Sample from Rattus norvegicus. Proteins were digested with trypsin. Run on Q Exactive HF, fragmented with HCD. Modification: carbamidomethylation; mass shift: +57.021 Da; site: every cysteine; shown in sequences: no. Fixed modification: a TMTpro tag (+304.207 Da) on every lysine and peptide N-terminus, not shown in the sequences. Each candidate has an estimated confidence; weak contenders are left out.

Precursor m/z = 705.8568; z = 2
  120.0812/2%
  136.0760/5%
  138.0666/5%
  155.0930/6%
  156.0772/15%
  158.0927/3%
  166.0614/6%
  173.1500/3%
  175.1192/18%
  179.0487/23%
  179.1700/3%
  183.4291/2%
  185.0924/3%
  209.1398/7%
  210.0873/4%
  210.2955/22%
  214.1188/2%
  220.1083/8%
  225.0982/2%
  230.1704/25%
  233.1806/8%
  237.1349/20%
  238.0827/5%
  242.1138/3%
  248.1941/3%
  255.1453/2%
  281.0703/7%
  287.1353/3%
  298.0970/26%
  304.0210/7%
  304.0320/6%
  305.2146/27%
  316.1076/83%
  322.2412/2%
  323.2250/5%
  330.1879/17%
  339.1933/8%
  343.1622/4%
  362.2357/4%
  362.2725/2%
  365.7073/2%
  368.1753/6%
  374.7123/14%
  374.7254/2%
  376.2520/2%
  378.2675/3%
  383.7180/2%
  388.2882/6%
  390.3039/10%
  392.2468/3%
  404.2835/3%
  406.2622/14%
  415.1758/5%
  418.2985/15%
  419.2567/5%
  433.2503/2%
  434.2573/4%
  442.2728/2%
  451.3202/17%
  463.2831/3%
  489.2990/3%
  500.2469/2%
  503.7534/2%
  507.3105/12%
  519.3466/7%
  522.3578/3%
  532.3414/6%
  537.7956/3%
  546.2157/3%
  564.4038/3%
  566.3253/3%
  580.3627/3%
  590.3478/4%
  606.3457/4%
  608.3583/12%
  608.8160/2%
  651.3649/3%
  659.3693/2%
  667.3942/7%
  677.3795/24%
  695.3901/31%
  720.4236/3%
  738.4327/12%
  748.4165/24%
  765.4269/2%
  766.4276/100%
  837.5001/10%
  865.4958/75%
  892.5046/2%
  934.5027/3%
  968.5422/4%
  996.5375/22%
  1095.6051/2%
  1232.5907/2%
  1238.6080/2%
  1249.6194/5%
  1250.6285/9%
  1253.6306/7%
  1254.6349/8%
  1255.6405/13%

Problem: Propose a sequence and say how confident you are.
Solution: TTTSAVMVHC
Probability correct: 0.99

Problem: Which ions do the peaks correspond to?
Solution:
  766.4276 b5
  316.1076 y2
  865.4958 b6
  695.3901 b4
  305.2146 tag ion
  298.0970 y2-H2O
  748.4165 b5-H2O
  677.3795 b4-H2O
  179.0487 y1
  996.5375 b7
  237.1349 internal VH
  330.1879 internal VMV
  406.2622 b1
  738.4327 a5
  507.3105 b2
  608.3583 b3
  837.5001 a6
  209.1398 internal VH-CO
  667.3942 a4
  368.1753 internal MVH
  415.1758 y3
  590.3478 b3-H2O
  968.5422 a7
  546.2157 y4
  580.3627 a3
  378.2675 a1
  489.2990 b2-H2O
  1095.6051 b8

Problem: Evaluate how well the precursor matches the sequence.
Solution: The expected m/z is 705.8557, making the error +1.6 ppm.

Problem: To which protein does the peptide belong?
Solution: Carboxylesterase 1D (Ces1d, P16303), residues 275 to 284; it is shared, with other genes numbering 2.

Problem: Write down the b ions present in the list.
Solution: b1, b2, b3, b4, b5, b6, b7 and b8.